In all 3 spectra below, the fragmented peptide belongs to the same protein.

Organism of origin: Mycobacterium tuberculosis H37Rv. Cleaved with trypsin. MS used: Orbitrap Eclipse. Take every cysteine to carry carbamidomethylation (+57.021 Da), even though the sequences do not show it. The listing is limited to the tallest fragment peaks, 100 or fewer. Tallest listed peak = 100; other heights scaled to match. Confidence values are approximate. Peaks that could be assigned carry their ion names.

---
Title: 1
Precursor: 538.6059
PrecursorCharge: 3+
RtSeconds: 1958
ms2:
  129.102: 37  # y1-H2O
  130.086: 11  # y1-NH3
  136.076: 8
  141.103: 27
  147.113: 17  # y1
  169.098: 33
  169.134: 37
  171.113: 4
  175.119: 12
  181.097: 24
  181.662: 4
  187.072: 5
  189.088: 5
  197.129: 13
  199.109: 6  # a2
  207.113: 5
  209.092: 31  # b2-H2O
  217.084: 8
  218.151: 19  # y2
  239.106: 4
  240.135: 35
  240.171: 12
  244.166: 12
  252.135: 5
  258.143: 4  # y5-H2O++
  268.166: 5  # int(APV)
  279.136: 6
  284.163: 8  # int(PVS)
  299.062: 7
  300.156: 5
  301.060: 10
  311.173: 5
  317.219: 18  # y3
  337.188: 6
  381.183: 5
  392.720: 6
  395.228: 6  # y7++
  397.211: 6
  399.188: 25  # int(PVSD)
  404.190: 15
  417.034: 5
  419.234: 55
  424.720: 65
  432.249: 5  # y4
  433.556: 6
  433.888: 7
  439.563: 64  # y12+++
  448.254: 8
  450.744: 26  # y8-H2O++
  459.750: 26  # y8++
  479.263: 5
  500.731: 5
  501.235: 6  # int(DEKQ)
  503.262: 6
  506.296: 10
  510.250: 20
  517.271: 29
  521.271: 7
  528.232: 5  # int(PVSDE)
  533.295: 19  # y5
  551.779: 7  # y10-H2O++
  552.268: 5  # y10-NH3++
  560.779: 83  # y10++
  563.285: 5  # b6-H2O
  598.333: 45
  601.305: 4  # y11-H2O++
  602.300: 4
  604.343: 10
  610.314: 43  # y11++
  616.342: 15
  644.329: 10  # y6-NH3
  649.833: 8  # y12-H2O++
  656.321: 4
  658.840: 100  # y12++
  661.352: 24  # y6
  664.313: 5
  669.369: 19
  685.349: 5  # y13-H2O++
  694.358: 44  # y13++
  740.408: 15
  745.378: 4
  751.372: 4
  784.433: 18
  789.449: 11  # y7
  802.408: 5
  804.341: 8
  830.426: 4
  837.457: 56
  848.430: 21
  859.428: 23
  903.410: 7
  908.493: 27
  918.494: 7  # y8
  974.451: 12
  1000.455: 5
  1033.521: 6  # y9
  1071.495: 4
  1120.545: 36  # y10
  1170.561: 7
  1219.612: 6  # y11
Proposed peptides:
1. EPAPVSDEKQTDVAK, high, 99%

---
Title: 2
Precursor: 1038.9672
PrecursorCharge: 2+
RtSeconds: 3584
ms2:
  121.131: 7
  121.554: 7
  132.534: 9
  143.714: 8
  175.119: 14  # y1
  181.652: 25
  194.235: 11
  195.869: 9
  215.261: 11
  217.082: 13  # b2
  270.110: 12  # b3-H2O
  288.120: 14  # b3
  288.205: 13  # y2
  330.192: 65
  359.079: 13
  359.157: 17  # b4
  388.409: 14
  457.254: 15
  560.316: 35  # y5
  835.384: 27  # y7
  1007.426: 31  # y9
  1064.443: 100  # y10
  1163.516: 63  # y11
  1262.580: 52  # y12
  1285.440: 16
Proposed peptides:
1. TDAAADGGGVVVGGDCDASNLR, high, 99%

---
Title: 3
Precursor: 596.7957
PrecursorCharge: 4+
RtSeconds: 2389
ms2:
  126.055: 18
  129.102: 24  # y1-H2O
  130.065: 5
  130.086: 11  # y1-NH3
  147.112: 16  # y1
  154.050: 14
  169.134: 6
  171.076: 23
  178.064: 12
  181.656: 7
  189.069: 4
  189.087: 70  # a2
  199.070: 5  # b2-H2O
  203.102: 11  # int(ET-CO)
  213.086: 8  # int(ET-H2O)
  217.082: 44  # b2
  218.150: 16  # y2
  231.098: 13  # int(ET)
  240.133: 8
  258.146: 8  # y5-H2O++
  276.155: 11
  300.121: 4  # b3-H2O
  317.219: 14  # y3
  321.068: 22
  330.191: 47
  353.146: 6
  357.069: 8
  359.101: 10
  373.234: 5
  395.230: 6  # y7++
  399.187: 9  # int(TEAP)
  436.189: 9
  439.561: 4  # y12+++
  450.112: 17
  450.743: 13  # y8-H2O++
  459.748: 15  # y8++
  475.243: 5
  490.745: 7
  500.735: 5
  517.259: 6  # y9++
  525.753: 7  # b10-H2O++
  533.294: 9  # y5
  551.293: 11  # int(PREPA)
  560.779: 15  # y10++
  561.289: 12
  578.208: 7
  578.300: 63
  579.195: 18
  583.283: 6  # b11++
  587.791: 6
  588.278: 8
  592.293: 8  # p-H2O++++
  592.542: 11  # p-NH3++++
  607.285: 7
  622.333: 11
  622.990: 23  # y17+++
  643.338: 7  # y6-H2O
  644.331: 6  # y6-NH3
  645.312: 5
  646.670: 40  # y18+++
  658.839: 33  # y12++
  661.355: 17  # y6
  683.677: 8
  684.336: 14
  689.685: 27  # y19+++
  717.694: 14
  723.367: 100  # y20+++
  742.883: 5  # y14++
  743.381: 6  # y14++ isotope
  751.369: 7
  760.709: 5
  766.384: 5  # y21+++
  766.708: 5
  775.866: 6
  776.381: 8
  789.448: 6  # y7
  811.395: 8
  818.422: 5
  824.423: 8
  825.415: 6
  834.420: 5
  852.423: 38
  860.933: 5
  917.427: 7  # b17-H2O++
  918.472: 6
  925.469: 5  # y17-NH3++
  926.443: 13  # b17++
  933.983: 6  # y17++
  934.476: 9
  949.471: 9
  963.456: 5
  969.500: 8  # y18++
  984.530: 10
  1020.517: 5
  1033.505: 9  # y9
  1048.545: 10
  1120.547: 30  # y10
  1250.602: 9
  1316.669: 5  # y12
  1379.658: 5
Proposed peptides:
1. SETEAPREPAPVSDEKQTDVAK, high, 99%

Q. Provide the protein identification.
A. Aldehyde dehydrogenase (Rv0147, P96824).

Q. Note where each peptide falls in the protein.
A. SETEAPREPAPVSDEKQTDVAK (29-50), EPAPVSDEKQTDVAK (36-50), TDAAADGGGVVVGGDCDASNLR (343-364).

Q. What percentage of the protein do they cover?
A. Coverage 9% (44/506 residues).